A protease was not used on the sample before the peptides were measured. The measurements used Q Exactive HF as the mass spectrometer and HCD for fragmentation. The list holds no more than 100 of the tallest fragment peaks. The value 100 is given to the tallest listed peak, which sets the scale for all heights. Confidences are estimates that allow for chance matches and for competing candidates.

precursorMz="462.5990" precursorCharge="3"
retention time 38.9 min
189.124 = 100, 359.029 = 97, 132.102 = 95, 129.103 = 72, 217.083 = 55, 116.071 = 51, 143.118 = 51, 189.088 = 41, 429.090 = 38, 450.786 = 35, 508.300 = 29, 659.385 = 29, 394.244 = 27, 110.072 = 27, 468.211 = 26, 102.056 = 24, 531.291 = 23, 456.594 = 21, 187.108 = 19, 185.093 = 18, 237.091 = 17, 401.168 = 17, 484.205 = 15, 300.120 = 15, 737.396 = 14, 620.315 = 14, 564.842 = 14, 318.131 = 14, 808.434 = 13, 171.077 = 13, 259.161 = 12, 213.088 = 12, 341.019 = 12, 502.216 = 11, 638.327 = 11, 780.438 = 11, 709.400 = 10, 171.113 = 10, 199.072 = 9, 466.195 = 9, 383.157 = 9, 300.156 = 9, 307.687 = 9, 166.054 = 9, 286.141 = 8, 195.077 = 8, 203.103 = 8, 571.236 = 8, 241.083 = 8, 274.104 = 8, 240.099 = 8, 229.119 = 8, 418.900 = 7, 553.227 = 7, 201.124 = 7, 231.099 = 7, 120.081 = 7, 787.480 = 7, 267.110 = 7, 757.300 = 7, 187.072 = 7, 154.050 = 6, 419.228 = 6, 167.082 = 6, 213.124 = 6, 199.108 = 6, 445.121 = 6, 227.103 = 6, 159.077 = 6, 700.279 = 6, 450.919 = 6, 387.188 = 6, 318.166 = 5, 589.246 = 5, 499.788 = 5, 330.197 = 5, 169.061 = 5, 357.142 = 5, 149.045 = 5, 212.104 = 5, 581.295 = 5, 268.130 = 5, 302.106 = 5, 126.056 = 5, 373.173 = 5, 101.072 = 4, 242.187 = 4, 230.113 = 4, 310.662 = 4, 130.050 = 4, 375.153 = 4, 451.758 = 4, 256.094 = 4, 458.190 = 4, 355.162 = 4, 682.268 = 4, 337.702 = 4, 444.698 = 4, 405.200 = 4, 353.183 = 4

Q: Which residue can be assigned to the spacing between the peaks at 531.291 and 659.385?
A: Observed difference: 128.094. Matching residue: lysine (K). Residue mass: 128.095.

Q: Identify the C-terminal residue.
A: L/I (leucine or isoleucine).

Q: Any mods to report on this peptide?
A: No.

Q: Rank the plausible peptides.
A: QELDIKKNERL, confident

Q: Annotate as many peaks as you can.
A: y1 132.102, y4 531.291, y5 659.385, y5++ 330.197, y6 787.480, y6++ 394.244, y7++ 450.786, y8++ 508.300, y9++ 564.842, y8-NH3++ 499.788, b2-H2O 240.099, b2-NH3 241.083, b3-H2O 353.183, b4-H2O 468.211, b5-H2O 581.295, a1 101.072, a2 230.113, precursor-H2O+++ 456.594, E immonium 102.056